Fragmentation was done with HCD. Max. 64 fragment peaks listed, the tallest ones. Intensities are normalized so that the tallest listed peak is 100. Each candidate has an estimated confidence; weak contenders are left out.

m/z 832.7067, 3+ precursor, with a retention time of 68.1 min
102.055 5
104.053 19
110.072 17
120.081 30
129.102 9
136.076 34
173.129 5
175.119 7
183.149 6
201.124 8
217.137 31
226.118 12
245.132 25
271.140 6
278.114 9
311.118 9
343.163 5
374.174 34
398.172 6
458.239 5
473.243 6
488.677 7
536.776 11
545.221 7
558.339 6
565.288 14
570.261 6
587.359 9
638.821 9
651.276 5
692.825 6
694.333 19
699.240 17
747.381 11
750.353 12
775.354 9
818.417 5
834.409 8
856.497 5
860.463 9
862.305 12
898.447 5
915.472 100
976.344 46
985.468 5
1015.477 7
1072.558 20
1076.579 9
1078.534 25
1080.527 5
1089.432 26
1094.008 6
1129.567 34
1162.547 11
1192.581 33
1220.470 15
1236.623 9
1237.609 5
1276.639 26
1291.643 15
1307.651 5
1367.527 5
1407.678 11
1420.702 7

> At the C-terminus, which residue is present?
Lysine (K).

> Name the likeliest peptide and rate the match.
[+42.0106]-MHGDSEYNIMFGPDIC[+57.0215]GPGTKK [secure, 99%]

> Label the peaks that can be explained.
747.38 y(7), 860.46 y(8), 536.78 y(10)^2+, 1129.57 y(11), 565.29 y(11)^2+, 1276.64 y(12), 638.82 y(12)^2+, 1407.68 y(13), 311.12 b(2), 699.24 b(6), 862.31 b(7), 976.34 b(8), 488.68 b(8)^2+, 1089.43 b(9), 545.22 b(9)^2+, 1220.47 b(10), 129.10 y(1)-H2O, 217.14 internal IM-CO, 245.13 internal IM, 278.11 internal YN, 102.06 immonium E, 104.05 immonium M, 110.07 immonium H, 120.08 immonium F, 136.08 immonium Y

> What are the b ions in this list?
b2, b6, b7, b8, b9 and b10.

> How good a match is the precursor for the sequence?
The theoretical value, m/z 832.7046, yields a relative error of +2.5 ppm.

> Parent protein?
Calreticulin (CALR, P27797), residues 122 to 143.

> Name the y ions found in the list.
y7, y8, y10, y11, y12 and y13.